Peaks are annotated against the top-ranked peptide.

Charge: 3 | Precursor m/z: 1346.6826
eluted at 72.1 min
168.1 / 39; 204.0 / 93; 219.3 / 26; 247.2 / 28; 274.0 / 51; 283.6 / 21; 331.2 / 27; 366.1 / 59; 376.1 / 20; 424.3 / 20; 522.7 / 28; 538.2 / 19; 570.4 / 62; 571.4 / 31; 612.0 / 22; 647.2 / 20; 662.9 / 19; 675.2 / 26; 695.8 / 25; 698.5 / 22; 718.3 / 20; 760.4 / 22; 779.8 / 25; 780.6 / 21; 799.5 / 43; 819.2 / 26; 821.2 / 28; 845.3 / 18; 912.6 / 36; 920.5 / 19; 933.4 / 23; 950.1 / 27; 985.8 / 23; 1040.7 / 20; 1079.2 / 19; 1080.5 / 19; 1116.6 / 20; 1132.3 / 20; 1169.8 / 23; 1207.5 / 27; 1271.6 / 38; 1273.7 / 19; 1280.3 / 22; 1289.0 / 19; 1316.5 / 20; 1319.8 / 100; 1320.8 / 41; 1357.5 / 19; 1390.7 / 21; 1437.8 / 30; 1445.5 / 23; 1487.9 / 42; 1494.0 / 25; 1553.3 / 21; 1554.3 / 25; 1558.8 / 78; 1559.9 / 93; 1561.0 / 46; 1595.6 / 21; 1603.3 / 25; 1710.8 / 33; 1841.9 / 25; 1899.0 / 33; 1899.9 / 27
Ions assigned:
247.2  b2
376.1  b3
570.4  y5
571.4  y5 13C
612.0  y10^2
695.8  y12^2
698.5  y6
799.5  y7
912.6  y8
920.5  y26^3
950.1  y18^2
985.8  y19^2
1040.7  y20-H2O^2
1169.8  y22-H2O^2
1289.0  b24^2
1319.8  y11
1320.8  y11 13C
1390.7  y12
1487.9  y28^2
1553.3  y29^2
1554.3  b29-H2O^2
1558.8  y14
1559.9  y14 13C
1603.3  y30^2
1899.0  y18
1899.9  y18 13C
Call: FVESRDVVMTDTSLTEEQAGPGEPAAPYFITKPVVQK via the M+1 peak, high, 90%
Modified residues: none
Formula: C180H282N44O59S
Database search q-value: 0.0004
Protein's organism: Homo sapiens
Neutral mass: 4037.026 Da (M+1 peak)
Order not shown by the fragments: F1-V2, S4-V7, T10-D11, T12-Q18, G20-E23, Y28-F29, P33-K37

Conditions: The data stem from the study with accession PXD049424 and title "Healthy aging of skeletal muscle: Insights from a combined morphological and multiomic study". Organism of origin: Homo sapiens. The sample: material: skeletal muscle biopsy; clinical group: healthy (no neuromuscular disorder); extract: whole tissue protein lysate, tryptic digest. Proteins were cut into peptides with trypsin. Spectra from Orbitrap Fusion Lumos, fragmentation method HCD. Fragment tolerance: 0.5 m/z.